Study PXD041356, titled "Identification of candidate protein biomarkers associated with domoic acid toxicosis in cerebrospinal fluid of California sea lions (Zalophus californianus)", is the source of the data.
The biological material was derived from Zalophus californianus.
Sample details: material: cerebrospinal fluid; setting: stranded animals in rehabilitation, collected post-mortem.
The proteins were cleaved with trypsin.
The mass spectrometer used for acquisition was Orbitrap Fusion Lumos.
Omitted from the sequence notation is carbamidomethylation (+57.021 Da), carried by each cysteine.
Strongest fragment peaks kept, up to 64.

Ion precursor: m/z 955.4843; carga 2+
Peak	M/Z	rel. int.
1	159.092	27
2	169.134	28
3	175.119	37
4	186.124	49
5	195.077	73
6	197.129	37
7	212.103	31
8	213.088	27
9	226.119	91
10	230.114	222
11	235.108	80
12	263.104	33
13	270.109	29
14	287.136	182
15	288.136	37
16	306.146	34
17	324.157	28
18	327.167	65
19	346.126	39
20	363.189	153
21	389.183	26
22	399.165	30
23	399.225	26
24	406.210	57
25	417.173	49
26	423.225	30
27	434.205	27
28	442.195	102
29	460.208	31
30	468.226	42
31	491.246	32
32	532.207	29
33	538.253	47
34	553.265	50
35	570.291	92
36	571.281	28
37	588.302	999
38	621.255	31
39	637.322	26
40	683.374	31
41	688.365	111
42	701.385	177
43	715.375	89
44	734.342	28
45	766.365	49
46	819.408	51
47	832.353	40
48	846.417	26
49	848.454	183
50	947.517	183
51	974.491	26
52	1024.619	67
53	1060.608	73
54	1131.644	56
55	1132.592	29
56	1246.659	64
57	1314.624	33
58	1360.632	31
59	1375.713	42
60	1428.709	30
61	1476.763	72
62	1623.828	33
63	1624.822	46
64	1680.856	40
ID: TQGFTEDAIVFLPQTDK
ID confidence: high, 99%
Chemical formula: C86H132N20O29; Calculated monoisotopic mass: 1908.9469 Da; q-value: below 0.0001; Protein: Prostaglandin-H2 D-isomerase (PTGDS, A0A6J2EY39); Location: 169-185
Interpreted peaks: 588.302 is y5, 230.114 is b2, 848.454 is y7, 947.517 is y8, 287.136 is b3, 701.385 is y6, 363.189 is y3, 688.365 is y12²⁺, 442.195 is internal-PQTD, 570.291 is y5-H2O, 226.119 is internal-PQ, 1060.608 is y9, 1476.763 is y13, 327.167 is internal-PQT, 406.210 is a4, 1131.644 is y10, 1624.822 is y14+i, 1375.713 is y12, 832.353 is b8-H2O, 1680.856 is y15, 346.126 is internal-TED, 288.136 is internal-GFT-H2O, 306.146 is internal-GFT, 1623.828 is y14, 491.246 is y4, 212.103 is b2-H2O, 683.374 is y6-H2O, 270.109 is b3-NH3, 213.088 is b2-NH3, 434.205 is b4, 399.225 is internal-DAIV